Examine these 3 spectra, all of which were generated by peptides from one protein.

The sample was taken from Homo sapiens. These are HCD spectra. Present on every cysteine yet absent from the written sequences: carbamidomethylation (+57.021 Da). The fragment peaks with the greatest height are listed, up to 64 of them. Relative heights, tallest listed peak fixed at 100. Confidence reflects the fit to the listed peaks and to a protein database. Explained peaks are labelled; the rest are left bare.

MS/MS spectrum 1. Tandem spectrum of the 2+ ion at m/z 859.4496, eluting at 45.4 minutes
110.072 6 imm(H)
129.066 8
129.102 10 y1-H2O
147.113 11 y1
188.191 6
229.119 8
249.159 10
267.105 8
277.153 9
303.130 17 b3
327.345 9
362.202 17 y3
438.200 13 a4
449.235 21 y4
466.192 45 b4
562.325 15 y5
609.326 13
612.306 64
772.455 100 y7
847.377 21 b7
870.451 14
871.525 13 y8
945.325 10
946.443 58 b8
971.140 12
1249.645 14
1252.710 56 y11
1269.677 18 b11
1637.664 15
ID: SSQYPFHVPLLSSQK - 99%

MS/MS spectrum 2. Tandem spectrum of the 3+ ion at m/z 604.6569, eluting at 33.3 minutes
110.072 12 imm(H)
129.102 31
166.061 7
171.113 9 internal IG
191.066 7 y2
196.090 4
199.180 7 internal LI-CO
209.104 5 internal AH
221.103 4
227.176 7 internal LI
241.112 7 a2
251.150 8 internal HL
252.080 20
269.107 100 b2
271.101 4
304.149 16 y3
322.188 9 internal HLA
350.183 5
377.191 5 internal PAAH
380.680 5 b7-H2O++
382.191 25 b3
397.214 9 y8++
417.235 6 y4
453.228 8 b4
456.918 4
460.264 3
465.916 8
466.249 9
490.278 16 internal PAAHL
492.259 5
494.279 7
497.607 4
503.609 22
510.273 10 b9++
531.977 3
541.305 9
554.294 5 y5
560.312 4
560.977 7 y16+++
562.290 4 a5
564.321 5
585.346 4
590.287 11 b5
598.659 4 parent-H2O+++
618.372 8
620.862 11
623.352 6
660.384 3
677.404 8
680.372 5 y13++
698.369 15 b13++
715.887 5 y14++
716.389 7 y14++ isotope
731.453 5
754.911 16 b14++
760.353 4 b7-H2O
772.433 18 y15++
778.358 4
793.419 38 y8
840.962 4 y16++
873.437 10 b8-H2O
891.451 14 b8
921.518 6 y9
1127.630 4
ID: MHLAHSTLKPAAHLIGD - 99%

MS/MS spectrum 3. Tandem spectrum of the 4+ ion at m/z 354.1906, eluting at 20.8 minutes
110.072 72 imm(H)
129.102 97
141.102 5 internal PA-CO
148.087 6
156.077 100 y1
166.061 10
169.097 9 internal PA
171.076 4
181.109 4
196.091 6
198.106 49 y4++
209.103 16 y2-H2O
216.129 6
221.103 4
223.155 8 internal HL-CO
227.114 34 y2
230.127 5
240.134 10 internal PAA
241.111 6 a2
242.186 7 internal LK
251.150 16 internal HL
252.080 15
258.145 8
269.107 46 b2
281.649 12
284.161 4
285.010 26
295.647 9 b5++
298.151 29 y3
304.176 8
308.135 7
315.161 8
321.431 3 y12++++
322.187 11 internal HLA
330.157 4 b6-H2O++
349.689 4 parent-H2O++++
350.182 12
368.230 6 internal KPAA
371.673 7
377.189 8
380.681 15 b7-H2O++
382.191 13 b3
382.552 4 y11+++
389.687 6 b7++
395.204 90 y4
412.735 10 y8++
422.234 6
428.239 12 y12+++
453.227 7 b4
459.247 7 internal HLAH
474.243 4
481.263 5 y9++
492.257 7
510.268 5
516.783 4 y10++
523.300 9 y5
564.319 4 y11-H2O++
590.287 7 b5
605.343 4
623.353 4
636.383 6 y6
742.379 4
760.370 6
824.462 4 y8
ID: MHLAHSTLKPAAH - 99%

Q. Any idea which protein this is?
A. Lymphotoxin-alpha (LTA, P01374).

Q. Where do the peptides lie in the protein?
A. MHLAHSTLKPAAH (54-66), MHLAHSTLKPAAHLIGD (54-70), SSQYPFHVPLLSSQK (139-153).

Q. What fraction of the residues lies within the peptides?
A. They account for 32 of the protein's 205 residues (16%).